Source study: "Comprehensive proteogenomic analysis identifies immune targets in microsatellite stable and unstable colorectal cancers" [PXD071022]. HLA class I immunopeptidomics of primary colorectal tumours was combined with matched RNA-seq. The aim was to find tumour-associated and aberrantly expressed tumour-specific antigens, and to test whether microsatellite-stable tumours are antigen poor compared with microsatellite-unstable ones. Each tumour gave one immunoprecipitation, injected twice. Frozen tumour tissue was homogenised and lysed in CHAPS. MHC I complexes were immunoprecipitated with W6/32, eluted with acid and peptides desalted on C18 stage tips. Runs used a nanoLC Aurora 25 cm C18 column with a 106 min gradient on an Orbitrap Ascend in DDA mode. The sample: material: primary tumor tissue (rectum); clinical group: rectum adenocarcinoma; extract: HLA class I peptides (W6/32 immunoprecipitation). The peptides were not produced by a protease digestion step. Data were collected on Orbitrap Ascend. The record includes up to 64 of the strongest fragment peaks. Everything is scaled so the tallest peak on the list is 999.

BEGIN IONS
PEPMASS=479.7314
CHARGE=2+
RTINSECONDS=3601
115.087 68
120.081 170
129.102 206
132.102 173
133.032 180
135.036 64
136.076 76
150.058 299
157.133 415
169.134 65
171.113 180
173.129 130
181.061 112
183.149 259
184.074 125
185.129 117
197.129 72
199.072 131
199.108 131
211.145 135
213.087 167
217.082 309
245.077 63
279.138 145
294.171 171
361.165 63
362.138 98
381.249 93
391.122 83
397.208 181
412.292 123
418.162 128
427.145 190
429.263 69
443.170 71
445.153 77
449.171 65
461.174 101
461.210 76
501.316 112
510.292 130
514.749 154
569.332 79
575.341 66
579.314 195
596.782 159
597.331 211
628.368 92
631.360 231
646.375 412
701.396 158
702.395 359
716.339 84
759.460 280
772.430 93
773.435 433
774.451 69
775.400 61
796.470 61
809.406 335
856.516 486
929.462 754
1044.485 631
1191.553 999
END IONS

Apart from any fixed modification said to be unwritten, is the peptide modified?
Modifications to report: none.

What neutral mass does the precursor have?
957.448 Da = 2 × (m/z − 1.00728).

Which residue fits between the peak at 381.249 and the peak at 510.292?
Observed 129.043, residue mass 129.043, matched to glutamate (E).

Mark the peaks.
y1 150.06 | a2 183.15 | b2 211.15 | y3 362.14 | b4 381.25 | y4 449.17 | b5 510.29 | b6-H2O 579.31 | b8 809.41

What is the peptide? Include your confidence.
LPVAESPDM (confidence 99%)
Another precursor seems to contribute: TPIAKVSEL [z=2] - y1 132.10 | b2 199.11 | y5 575.34 | y6 646.38 | y7 759.46 | y8 856.52